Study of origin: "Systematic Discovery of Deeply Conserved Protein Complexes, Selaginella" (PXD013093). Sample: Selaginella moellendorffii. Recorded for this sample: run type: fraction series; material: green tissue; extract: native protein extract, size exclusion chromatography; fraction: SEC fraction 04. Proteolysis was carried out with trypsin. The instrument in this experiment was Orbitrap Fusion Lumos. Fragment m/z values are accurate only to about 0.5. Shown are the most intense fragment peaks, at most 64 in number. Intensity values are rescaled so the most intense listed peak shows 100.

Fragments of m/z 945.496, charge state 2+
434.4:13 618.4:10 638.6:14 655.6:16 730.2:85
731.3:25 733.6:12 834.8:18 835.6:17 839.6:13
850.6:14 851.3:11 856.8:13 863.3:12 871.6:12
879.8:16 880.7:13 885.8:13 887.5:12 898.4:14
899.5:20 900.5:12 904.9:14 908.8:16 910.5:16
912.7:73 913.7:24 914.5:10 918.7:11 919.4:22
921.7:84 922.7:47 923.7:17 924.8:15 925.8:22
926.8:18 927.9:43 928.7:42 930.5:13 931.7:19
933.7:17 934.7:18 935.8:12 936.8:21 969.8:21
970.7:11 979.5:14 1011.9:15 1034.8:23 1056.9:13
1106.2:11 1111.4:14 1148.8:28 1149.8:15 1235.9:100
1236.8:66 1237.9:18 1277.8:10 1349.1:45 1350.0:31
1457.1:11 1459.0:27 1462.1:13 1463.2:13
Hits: {"VNSQLISNISTDALSAEK": "99%"}
Monoisotopic mass: 1888.9742 Da | Intensity explained: 43% | Cleavages seen: 9 of 17 | Order not shown by the fragments: V1-Q4, D12-L14, S15-K18
Identified fragments: y4 = 434.4, y7 = 733.6, y8 = 834.8, y9 = 921.7, y10 = 1034.8, y11 = 1148.8, y12 = 1235.9, y13 = 1349.1, y14 = 1462.1, b6 = 655.6, b9 = 969.8, b10 = 1056.9, b6-NH3 = 638.6, b8-NH3 = 839.6, y6 or y12 2+ = 618.4, precursor-H2O 2+ = 936.8, y9 isotope = 922.7, b9 isotope = 970.7, y11 isotope = 1149.8, y12 isotope = 1236.8, y13 isotope = 1350.0, y14 isotope = 1463.2